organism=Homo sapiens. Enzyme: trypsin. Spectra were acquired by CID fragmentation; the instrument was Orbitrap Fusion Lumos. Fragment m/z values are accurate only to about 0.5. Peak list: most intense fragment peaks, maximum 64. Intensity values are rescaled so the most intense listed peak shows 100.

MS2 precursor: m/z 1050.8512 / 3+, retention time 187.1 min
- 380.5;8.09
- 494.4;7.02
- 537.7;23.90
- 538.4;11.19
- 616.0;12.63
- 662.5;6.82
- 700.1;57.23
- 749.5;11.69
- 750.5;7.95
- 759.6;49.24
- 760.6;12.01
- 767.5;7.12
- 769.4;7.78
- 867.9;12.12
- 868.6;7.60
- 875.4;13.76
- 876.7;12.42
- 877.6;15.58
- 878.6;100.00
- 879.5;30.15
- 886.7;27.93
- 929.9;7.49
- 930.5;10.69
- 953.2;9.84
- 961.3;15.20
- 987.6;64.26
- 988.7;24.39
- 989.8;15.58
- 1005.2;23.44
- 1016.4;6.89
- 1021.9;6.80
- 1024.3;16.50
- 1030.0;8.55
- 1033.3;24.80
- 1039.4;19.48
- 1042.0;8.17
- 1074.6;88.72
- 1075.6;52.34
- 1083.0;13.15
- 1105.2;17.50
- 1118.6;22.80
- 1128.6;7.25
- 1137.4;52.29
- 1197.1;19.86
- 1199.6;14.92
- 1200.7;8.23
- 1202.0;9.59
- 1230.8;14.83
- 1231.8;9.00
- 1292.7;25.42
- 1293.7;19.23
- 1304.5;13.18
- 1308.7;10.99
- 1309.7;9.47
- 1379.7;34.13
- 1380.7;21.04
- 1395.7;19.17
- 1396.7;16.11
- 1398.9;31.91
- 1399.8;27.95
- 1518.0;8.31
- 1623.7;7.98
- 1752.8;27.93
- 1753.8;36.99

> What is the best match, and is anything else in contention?
(tmt)-GAFMLEPEGMSPM(ox)EPAGVSPMPGTQK(tmt) 0.90 or (tmt)-GAFMLEPEGM(ox)SPMEPAGVSPMPGTQK(tmt) 0.05
Localization is not certain.

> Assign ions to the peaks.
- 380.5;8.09 y5++
- 494.4;7.02 y7++
- 537.7;23.90 unassigned
- 538.4;11.19 unassigned
- 616.0;12.63 y10++
- 662.5;6.82 y4
- 700.1;57.23 y12++
- 749.5;11.69 b5
- 750.5;7.95 unassigned
- 759.6;49.24 y5
- 760.6;12.01 y5 13C
- 767.5;7.12 unassigned
- 769.4;7.78 unassigned
- 867.9;12.12 b14-H2O++
- 868.6;7.60 unassigned
- 875.4;13.76 unassigned
- 876.7;12.42 unassigned
- 877.6;15.58 unassigned
- 878.6;100.00 b6
- 879.5;30.15 b6 13C
- 886.7;27.93 y15++
- 929.9;7.49 y16++
- 930.5;10.69 unassigned
- 953.2;9.84 unassigned
- 961.3;15.20 b16++
- 987.6;64.26 y7
- 988.7;24.39 y7 13C
- 989.8;15.58 unassigned
- 1005.2;23.44 unassigned
- 1016.4;6.89 unassigned
- 1021.9;6.80 unassigned
- 1024.3;16.50 y18++
- 1030.0;8.55 b18-H2O++
- 1033.3;24.80 unassigned
- 1039.4;19.48 b18++
- 1042.0;8.17 unassigned
- 1074.6;88.72 y8
- 1075.6;52.34 y8 13C
- 1083.0;13.15 unassigned
- 1105.2;17.50 unassigned
- 1118.6;22.80 unassigned
- 1128.6;7.25 unassigned
- 1137.4;52.29 y20++
- 1197.1;19.86 unassigned
- 1199.6;14.92 unassigned
- 1200.7;8.23 unassigned
- 1202.0;9.59 y21++
- 1230.8;14.83 y10
- 1231.8;9.00 y10 13C
- 1292.7;25.42 b10
- 1293.7;19.23 b10 13C
- 1304.5;13.18 unassigned
- 1308.7;10.99 unassigned
- 1309.7;9.47 unassigned
- 1379.7;34.13 b11
- 1380.7;21.04 b11 13C
- 1395.7;19.17 unassigned
- 1396.7;16.11 unassigned
- 1398.9;31.91 y12
- 1399.8;27.95 y12 13C
- 1518.0;8.31 unassigned
- 1623.7;7.98 b13
- 1752.8;27.93 b14
- 1753.8;36.99 b14 13C

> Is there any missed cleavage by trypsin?
Missed sites: 0.

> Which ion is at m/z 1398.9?
What appears at m/z 1398.9 is y12, namely the last 12 residues (PAGVSPMPGTQK), charge 1+.

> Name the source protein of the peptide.
Condensin-2 complex subunit H2 (NCAPH2, Q6IBW4), residues 190 to 215.

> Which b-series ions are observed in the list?
b5, b6, b10, b11, b13, b14, b16 and b18.